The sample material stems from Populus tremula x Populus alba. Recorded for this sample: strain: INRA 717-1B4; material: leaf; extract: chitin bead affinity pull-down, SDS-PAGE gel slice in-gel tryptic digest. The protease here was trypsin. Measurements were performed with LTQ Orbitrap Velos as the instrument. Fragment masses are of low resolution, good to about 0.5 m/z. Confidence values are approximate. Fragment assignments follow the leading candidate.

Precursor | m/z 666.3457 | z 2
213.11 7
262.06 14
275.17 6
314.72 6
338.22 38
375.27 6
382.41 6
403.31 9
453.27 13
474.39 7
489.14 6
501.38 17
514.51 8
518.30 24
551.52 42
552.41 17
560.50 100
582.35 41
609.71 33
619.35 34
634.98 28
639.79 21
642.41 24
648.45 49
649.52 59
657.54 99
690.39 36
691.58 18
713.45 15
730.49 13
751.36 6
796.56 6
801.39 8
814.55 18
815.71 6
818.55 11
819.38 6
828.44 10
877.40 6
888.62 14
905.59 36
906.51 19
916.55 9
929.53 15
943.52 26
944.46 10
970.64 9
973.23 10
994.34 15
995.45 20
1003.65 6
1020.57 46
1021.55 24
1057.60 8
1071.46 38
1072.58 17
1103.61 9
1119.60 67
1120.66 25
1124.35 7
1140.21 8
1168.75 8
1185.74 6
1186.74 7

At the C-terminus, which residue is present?
It is lysine (K).

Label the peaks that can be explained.
b2	213.11
y2	275.17
y3	403.31
y8 2+	453.27
y4-NH3	501.38
b5	514.51
y4	518.30
y10 2+	560.50
y11 2+	609.71
y5	619.35
b6	642.41
precursor-H2O 2+	657.54
y6	690.39
y6 13C	691.58
b7	713.45
b8-H2O	796.56
y7-NH3	801.39
b8	814.55
b8 13C	815.71
y7	818.55
y7 13C	819.38
y8	905.59
y8 13C	906.51
b9	929.53
y9	1020.57
y9 13C	1021.55
b10	1057.60
y10	1119.60
y10 13C	1120.66
b11-NH3	1168.75
b11	1185.74

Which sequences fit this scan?
* LVVDSQATDQQK (0.99)

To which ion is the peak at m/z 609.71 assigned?
The peak at m/z 609.71 is the ion y11 2+, which here means the last 11 residues (VVDSQATDQQK), charge 2+.

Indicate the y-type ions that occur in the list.
y2, y3, y4, y5, y6, y7, y8, y9, y10 and y11.